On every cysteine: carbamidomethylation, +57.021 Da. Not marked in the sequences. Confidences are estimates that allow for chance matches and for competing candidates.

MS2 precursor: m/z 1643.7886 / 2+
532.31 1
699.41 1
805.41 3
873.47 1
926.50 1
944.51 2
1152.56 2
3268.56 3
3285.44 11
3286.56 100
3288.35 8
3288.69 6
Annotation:
mz,ion
805.41,y8
944.51,b10
1152.56,y11
873.47,b9
926.50,b10-H2O
532.31,y5
699.41,b7
Assignment: ISNSIAISSAPNSSAFIDASSNPSYN[+0.9840]GTTNIGK
P(correct): 0.55

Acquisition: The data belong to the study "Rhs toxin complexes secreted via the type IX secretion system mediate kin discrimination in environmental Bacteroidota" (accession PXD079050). Sample organism: Chryseobacterium nematophagum. Proteins were subjected to digestion with trypsin. Recorded on timsTOF HT.